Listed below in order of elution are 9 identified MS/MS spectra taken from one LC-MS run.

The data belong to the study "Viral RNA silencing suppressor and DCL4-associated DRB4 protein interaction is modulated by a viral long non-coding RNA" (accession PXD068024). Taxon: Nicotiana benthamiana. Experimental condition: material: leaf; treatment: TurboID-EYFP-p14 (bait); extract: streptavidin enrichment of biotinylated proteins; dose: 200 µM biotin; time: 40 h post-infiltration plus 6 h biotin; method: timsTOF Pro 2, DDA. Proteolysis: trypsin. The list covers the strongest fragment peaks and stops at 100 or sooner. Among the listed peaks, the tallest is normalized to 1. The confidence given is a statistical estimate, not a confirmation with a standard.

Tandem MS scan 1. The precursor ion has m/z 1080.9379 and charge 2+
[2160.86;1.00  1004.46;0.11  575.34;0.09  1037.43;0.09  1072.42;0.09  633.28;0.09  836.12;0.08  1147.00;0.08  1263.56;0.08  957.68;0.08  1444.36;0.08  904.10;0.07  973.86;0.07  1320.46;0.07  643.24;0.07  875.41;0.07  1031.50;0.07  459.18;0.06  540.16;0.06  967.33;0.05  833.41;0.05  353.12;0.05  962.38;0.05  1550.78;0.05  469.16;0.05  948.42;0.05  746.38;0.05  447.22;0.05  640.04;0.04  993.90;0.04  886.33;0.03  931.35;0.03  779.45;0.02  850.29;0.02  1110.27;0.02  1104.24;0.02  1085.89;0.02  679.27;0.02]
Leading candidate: SSSSSSSSSDEEEEIGEDGQK
Posterior probability: 0.90
Close rivals: none in contention
Share of listed intensity explained: 51%
Interpreted peaks: 2160.86 precursor; 1004.46 y9; 1037.43 y20^2; 1072.42 precursor-NH3^2; 633.28 y6; 875.41 y8; 746.38 y7; 447.22 y4; 993.90 y19^2; 679.27 b8-H2O

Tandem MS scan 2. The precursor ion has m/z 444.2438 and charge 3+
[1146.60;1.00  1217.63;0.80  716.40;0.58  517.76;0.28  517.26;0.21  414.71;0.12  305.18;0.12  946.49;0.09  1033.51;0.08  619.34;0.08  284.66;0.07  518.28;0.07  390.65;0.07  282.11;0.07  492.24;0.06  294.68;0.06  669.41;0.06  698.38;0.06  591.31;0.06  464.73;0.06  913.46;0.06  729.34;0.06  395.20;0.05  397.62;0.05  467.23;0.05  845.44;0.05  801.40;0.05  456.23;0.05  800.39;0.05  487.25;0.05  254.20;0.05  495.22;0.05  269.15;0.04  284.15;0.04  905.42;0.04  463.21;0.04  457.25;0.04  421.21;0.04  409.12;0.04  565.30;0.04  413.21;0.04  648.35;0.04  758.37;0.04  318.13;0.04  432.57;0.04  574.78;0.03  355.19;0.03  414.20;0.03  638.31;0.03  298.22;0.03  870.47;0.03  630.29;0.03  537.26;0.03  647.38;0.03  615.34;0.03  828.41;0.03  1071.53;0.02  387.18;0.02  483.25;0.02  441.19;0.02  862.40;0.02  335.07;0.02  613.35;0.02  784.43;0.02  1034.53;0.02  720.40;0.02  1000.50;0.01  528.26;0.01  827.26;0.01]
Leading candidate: IALSTEPAKDASK
Posterior probability: 0.99
Close rivals: none in contention
Share of listed intensity explained: 59%
Protein match: LOW QUALITY PROTEIN: protein transport protein SEC31 homolog B-like (LOC107774522, A0A1S3YC29)
Interpreted peaks: 1146.60 y11; 1217.63 y12; 716.40 y7; 517.26 y10^2; 414.71 y8-NH3^2; 305.18 y3; 946.49 y9; 1033.51 y10; 619.34 y6; 698.38 y7-H2O; 464.73 y9-H2O^2; 845.44 y8; 565.30 y11-NH3^2; 298.22 b3; 615.34 b6; 828.41 y8-NH3

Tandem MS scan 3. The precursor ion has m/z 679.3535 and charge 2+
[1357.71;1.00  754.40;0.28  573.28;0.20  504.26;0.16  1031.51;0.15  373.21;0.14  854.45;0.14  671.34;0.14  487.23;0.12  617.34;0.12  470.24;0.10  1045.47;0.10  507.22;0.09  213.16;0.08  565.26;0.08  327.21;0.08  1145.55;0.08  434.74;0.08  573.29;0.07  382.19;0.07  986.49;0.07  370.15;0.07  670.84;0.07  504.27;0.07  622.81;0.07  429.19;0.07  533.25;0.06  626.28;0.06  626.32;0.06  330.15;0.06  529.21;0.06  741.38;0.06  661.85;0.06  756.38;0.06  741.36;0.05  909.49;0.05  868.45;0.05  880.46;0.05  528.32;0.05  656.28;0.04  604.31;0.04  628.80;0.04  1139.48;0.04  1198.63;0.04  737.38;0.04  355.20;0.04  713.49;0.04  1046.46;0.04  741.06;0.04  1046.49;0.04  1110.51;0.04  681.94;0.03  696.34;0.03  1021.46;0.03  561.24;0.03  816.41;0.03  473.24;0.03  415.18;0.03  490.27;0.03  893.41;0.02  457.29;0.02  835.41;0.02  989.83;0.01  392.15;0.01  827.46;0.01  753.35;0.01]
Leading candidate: LVNYNHIMPTR
Posterior probability: 0.99
Close rivals: none in contention
Share of listed intensity explained: 40%
Interpreted peaks: 754.40 y6; 573.28 y9^2; 504.26 y4; 1031.51 y8; 373.21 y3; 854.45 b7; 487.23 y4-NH3; 617.34 y5; 213.16 b2; 327.21 b3; 1145.55 y9; 382.19 int. HIM; 670.84 precursor-NH3^2; 622.81 y10^2; 533.25 b9-NH3^2; 330.15 int. MPT; 741.36 b6; 868.45 y7; 604.31 b5; 737.38 y6-NH3; 473.24 b4-NH3; 490.27 b4

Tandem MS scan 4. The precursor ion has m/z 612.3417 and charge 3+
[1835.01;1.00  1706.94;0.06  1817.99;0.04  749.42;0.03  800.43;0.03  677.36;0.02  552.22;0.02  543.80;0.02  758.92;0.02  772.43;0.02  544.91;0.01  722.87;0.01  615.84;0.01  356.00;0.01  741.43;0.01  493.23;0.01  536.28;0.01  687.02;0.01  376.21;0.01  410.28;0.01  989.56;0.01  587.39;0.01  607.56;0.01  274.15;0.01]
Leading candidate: KYTEVKPALQAMVSAAK
Posterior probability: 0.90
Close rivals: none in contention
Share of listed intensity explained: 14%
Interpreted peaks: 1706.94 y16; 749.42 b6; 800.43 b15-H2O^2; 677.36 y7; 543.80 y11^2; 772.43 y15^2; 376.21 y4; 989.56 y10; 274.15 b2-H2O

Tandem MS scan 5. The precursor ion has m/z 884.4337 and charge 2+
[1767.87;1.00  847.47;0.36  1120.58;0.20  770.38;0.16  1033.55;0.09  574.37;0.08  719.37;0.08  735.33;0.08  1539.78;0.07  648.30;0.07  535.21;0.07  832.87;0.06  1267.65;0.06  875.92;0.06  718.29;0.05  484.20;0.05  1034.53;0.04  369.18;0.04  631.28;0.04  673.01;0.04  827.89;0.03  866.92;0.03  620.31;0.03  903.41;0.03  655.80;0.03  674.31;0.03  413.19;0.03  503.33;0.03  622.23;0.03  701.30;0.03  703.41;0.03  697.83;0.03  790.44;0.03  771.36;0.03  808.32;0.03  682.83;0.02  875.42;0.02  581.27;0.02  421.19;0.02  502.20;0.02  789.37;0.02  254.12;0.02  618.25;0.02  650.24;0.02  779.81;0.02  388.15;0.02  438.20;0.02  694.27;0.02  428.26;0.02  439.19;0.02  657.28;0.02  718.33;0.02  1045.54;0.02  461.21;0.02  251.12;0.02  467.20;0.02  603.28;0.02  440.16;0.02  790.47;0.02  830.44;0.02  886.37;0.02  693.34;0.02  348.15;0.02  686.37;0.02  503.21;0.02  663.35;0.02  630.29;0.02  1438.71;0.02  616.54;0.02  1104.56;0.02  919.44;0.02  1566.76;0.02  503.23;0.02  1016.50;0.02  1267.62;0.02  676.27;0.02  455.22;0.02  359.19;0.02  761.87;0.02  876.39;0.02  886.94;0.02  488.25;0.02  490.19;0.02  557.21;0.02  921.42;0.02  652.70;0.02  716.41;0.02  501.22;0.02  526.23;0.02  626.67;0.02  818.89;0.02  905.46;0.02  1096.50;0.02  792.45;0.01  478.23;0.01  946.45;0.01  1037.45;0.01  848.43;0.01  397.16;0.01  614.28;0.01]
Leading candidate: LDTGNFSWGSEAVTRK
Posterior probability: 0.99
Close rivals: none in contention
Share of listed intensity explained: 64%
Interpreted peaks: 1767.87 precursor; 847.47 y8; 1120.58 y10; 770.38 y14^2; 1033.55 y9; 574.37 y5; 735.33 b7; 1539.78 y14; 648.30 b6; 1267.65 y11; 875.92 precursor-NH3^2; 718.29 b7-NH3; 484.20 b5-NH3; 369.18 b4-H2O; 631.28 b6-NH3; 827.89 y15^2; 903.41 b8-H2O; 503.33 y4; 703.41 y6; 790.44 y7; 682.83 y12-NH3^2; 875.42 precursor-H2O^2; 388.15 int. DTGN; 428.26 int. AVTR; 830.44 y8-NH3; 686.37 y6-NH3; 630.29 b6-H2O; 1438.71 y13; 1016.50 y9-NH3; 761.87 y14-NH3^2; 921.42 b8; 501.22 b5; 818.89 y15-H2O^2

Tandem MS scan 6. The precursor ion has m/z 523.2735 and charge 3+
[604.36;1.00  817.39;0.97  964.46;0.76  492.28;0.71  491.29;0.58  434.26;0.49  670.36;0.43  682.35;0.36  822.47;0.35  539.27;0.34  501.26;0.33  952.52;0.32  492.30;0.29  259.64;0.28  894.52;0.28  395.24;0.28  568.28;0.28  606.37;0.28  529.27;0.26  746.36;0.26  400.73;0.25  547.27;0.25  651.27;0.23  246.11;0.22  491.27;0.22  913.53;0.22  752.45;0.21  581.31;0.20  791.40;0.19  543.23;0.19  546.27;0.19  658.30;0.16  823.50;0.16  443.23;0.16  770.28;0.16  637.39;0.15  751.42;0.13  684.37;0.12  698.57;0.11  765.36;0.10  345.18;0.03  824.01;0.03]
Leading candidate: M(ox)REIAEAFLGSTVK
Posterior probability: 0.90
Close rivals: none in contention
Share of listed intensity explained: 42%
Interpreted peaks: 604.36 y6; 817.39 b7; 964.46 b8; 434.26 y4; 682.35 b6-CH4SO; 822.47 y8; 539.27 b9^2; 746.36 b6; 246.11 int. GST; 491.27 y5; 546.27 b4; 751.42 y7; 345.18 int. GSTV

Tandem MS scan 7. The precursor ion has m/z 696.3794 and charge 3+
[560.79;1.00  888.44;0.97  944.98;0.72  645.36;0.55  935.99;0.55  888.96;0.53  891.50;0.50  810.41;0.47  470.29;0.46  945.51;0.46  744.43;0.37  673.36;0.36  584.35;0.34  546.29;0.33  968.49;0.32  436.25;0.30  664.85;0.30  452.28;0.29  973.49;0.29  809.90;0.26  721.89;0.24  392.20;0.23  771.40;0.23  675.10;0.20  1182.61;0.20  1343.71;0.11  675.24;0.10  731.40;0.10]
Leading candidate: VVISAPSKDAPMFVVGVNEK
Posterior probability: 0.90
Close rivals: none in contention
Share of listed intensity explained: 47%
Interpreted peaks: 888.44 y17^2; 944.98 y18^2; 645.36 y6; 935.99 y18-H2O^2; 891.50 y8; 470.29 b5; 744.43 y7; 546.29 y5; 452.28 b5-H2O; 721.89 b14^2; 1343.71 b13

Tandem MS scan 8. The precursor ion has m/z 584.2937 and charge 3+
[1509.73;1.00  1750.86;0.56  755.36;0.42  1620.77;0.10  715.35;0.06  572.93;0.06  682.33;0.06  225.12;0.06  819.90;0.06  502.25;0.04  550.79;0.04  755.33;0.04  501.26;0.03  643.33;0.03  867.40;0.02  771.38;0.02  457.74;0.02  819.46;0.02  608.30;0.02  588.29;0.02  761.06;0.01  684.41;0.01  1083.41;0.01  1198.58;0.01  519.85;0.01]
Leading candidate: LQFFDVSRDPNWAR
Posterior probability: 0.90
Close rivals: none in contention
Share of listed intensity explained: 63%
Interpreted peaks: 1509.73 y12; 755.36 y12^2; 1620.77 y13-NH3; 225.12 b2-NH3; 550.79 y9^2; 501.26 y8^2; 643.33 y5; 457.74 y7^2; 608.30 y10^2; 1198.58 y10-NH3

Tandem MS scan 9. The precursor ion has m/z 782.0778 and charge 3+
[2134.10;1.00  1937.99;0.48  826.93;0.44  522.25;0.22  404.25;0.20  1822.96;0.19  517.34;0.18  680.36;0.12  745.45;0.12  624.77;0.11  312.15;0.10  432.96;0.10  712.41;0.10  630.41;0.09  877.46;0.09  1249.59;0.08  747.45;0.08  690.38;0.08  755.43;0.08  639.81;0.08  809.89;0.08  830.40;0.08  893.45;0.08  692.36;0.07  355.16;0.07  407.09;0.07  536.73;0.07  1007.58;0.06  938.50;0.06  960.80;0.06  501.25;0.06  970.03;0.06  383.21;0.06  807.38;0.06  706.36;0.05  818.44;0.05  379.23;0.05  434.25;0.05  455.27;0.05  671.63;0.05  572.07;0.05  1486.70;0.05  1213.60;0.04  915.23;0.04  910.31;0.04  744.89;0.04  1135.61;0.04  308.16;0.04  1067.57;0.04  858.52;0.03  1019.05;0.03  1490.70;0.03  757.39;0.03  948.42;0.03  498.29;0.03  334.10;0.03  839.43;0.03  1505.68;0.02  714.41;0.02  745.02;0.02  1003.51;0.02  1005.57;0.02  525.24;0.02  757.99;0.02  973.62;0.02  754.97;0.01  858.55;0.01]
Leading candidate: (pyro)-QVPVDAVFQKDEM(ox)IDIIGVTK
Posterior probability: 0.99
Close rivals: none in contention
Share of listed intensity explained: 58%
Interpreted peaks: 2134.10 y19; 1937.99 y17; 826.93 y14^2; 522.25 b5; 404.25 y4; 1822.96 y16; 517.34 y5; 680.36 y12-H2O^2; 745.45 y7; 312.15 int. PVD; 630.41 y6; 692.36 b7; 1486.70 b13; 744.89 y13-NH3^2; 308.16 b3; 1067.57 y19^2; 858.52 y8; 1019.05 y18^2; 839.43 b8; 1005.57 y9